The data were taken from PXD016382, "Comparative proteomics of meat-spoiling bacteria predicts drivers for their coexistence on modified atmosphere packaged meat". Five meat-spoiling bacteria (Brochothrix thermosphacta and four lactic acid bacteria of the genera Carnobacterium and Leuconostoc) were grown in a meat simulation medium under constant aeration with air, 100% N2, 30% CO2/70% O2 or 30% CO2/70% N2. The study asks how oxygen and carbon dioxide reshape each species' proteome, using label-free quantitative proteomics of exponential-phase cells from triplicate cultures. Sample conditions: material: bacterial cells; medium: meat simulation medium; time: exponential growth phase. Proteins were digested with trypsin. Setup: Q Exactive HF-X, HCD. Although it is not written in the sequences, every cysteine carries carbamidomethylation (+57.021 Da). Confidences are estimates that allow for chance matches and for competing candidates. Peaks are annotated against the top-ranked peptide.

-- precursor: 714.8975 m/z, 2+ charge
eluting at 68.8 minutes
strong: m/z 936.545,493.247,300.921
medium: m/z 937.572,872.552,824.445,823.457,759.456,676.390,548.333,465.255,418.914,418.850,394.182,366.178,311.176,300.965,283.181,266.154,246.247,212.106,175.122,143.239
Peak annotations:
175.122  y1
548.333  y4
676.390  y5
823.457  y6
936.545  y7
394.182  b4
493.247  b5
759.456  y6-CH4SO
872.552  y7-CH4SO
465.255  a5
311.176  int PNV
Candidate: (-17.03)-QAPNVLFQM(+15.99)LLR - 0.90
Modifications: cyclisation to pyroglutamate on the N-terminus and oxidation on M9; Error: +14.6 ppm; Intensity explained: 47%; Backbone bonds with an ion: 6 of 11; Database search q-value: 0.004; Precursor neutral mass: 1427.780 Da; Stretches of unproven order: Q1-N4, M9-L11